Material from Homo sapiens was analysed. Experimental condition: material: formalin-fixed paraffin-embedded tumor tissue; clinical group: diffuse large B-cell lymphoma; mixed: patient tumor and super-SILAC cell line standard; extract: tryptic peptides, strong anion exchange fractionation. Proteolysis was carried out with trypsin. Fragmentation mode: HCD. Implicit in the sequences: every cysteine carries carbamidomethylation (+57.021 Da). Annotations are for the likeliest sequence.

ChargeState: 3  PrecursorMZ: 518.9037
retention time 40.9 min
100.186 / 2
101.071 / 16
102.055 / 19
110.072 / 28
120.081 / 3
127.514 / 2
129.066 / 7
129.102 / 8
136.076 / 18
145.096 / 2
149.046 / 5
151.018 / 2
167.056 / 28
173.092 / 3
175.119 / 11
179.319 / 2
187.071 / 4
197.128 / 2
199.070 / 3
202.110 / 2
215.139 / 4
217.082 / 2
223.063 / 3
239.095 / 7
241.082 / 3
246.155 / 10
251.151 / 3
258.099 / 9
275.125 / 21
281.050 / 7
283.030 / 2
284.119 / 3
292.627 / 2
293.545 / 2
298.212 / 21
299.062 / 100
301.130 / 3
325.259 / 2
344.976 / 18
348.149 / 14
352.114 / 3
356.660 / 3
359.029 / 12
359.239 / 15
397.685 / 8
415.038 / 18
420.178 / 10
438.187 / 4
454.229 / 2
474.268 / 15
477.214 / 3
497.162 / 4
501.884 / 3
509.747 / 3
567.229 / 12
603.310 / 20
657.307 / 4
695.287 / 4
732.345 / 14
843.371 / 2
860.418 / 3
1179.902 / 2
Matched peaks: {"175.12": "y1", "246.16": "y2", "359.24": "y3", "474.27": "y4", "603.31": "y5", "732.35": "y6", "860.42": "y7", "275.13": "b2", "438.19": "b3", "567.23": "b4", "284.12": "b4++", "695.29": "b5", "348.15": "b5++", "843.37": "y7-NH3", "420.18": "b3-H2O", "101.07": "Q immonium", "102.06": "E immonium", "110.07": "H immonium", "136.08": "Y immonium"}
Candidate: HHYEQQQ(+0.98)EDLAR (confidence 0.95)
Mods: deamidation on Q7
Theoretical neutral mass: 1553.6859 Da
Observed mass: 1553.689 Da
Order not shown by the fragments: none